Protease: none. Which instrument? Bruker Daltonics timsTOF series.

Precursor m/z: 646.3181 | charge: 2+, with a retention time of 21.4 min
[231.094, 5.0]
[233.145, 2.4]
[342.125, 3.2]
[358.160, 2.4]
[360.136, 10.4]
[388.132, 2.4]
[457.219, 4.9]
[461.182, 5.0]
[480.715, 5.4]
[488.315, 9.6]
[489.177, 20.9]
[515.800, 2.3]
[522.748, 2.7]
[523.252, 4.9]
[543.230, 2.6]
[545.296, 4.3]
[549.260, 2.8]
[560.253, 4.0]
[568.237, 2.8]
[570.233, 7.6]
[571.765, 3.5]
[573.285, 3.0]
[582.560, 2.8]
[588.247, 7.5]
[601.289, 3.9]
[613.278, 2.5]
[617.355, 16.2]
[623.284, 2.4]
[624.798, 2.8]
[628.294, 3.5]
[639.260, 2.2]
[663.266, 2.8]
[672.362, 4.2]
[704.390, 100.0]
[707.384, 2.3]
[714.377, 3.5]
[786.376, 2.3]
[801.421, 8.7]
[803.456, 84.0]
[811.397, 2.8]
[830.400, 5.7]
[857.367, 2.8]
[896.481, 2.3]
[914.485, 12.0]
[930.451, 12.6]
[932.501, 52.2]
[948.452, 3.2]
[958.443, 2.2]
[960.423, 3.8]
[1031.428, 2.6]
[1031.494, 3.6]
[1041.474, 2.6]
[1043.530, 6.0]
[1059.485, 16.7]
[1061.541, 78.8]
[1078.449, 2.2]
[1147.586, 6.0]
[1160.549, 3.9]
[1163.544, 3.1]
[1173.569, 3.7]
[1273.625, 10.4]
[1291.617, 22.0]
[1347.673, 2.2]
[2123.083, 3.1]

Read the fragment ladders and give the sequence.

The precursor appears at m/z 646.3181 with charge 2+; its neutral mass is 1290.622 Da.

y ladder, starting at 19.018 for water plus a proton, read from the C-terminus:
y2 233.145: +214.127 = perhaps L/I + T (order unknown)
y4 488.315: +255.170 = perhaps R + V (order unknown)
y5 617.355: +129.040 = E
y6 704.390: +87.035 = S
y7 803.456: +99.066 = V
y8 932.501: +129.045 = E
y9 1061.541: +129.040 = E
Between the last y ion and the whole peptide (MH+): 230.09 = perhaps E + T (order unknown)

Here is the b series, read from the N-terminus and starting from a proton (1.007):
b2 231.094: +230.087 = perhaps E + T (order unknown)
b3 360.136: +129.042 = E
b4 489.177: +129.041 = E
b5 588.247: +99.070 = V
b ion 960.423: +372.176 = maybe W + W
b ion 1059.485: +99.062 = V
b ion 1160.549: +101.064 = T
Last b -> MH+ - H2O (whole peptide): 113.07 = L/I

Joining the ladders at b 960.423 and y 488.315: 156.10 = R

Putting the steps together: (230.087 Da)EEVSERVTL. This is not a full sequence. Leu and Ile weigh the same, so both are written L.

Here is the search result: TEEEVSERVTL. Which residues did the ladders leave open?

TE accounts for the 230.087 gap (calc. 230.090).
Its calculated mass is 1290.630 Da, and the precursor gives 1290.622.

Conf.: 0.99
Identified fragments: 704.390 y6, 803.456 y7, 1061.541 y9, 932.501 y8, 1291.617 p, 489.177 b4, 1059.485 b9, 617.355 y5, 914.485 y8-H2O, 360.136 b3, 488.315 y4, 570.233 b5-H2O, 588.247 b5, 1043.530 y9-H2O, 480.715 b8²⁺, 461.182 a4, 231.094 b2, 560.253 a5, 1160.549 b10, 960.423 b8, 1173.569 y10-NH3, 1031.494 a9, 571.765 b10-H2O²⁺, 342.125 b3-H2O, 1041.474 b9-H2O, 388.132 int EEE, 233.145 y2, 358.160 int EEV